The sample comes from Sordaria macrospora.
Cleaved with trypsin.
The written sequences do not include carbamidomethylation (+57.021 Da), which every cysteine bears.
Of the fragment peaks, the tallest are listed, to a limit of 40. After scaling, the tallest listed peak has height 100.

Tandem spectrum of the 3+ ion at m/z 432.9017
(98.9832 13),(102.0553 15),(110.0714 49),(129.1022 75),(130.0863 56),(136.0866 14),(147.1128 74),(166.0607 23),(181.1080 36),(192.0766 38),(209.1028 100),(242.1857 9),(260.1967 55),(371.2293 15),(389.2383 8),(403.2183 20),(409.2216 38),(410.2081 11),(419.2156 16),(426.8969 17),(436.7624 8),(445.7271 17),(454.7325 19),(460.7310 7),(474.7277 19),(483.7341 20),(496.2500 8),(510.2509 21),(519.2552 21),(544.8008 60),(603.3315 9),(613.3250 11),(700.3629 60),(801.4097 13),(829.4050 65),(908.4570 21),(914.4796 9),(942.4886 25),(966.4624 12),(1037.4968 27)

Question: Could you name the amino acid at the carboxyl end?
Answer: The residue is lysine (K).

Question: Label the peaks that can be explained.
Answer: y1 +K (147.11); y2 +L (260.20); y3 +E (389.24); y5 +VD (603.33); y7^2+ +RI (436.76); y9^2+ +TD (544.80); y10^2+ +H (613.33); y10^3+ (409.22); b2 +AH (209.10); b8 (908.46); b8^2+ (454.73); b9 +E (1037.50); b9^2+ (519.26); y1-H2O (129.10); y1-NH3 (130.09); y2-H2O (242.19); y3-H2O (371.23); b8-H2O^2+ (445.73); b9-H2O^2+ (510.25); a2 (181.11); prec-H2O^3+ (426.90); immonium E (102.06); immonium H (110.07)

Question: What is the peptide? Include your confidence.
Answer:
1) AHTDRIVDELK | 99%